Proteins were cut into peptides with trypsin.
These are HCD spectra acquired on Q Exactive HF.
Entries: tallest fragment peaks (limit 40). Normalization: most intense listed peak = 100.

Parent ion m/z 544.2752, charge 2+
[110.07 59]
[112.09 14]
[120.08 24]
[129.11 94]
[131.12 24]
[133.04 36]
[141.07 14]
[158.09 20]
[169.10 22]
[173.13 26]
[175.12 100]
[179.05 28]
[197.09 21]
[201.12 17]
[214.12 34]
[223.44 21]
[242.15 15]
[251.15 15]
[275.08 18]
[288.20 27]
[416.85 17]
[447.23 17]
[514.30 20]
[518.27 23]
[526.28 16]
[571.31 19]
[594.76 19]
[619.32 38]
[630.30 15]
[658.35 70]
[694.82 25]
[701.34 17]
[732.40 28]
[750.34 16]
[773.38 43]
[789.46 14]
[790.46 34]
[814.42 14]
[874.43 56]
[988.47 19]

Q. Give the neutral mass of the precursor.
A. 1086.536 Da, i.e. (m/z − 1.00728) × 2.

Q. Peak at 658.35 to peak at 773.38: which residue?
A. A residue mass of 115.03, that of aspartate (D), matches the observed gap of 115.03.

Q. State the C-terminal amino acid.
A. Arginine, written R.

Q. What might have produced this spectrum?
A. VNTDSGPELR
Chance of being right: 99%

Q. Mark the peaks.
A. 175.12 y1, 658.35 y6, 874.43 y8, 773.38 y7, 214.12 b2, 288.20 y2, 197.09 b2-NH3, 514.30 y4, 158.09 y1-NH3, 571.31 y5, 988.47 y9, 112.09 Imm-R-NH3

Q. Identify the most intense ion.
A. m/z 175.12 corresponds to y1, i.e. the last residue (R), charge 1+.

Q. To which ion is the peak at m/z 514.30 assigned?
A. The m/z 514.30 peak is y4, meaning the last 4 residues (PELR), charge 1+.

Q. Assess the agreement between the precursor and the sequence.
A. The calculated m/z is 544.2726, so the error is +4.9 ppm.

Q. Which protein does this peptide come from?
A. Synaptogyrin-3 (SYNGR3, O43761), residues 49 to 58.